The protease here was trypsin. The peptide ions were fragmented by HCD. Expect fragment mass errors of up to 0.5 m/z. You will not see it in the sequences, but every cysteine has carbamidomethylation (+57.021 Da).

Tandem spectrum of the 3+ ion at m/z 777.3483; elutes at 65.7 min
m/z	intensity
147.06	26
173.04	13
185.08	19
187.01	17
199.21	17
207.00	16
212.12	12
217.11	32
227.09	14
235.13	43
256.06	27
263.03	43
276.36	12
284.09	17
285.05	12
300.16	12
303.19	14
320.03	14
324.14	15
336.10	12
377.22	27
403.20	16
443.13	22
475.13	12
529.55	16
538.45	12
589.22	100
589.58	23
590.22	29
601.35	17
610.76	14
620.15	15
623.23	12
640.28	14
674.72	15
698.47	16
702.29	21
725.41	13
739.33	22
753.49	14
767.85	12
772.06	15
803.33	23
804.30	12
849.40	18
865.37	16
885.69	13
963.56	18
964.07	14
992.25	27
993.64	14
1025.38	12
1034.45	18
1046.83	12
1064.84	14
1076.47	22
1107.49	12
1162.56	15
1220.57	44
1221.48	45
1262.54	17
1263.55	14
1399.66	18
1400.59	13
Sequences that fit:
1. FDGESFTFHADICTLPDTEK	99%
Mods: only the fixed ones
Theoretical neutral mass: 2329.0209 Da
Matched intensity: 34%
Order not shown by the fragments: F1-D2, E4-F8, A10-D11, I12-C13, P16-D17, T18-E19
Peak identities: {"147.06": "y1", "377.22": "y3", "589.22": "y5", "702.29": "y6", "803.33": "y7", "1076.47": "y9", "1262.54": "y11", "1399.66": "y12", "1034.45": "y18^2+", "263.03": "b2", "320.03": "b3", "475.13": "y4-NH3", "235.13": "a2", "804.30": "y7 isotope", "1263.55": "y11 isotope", "1400.59": "y12 isotope"}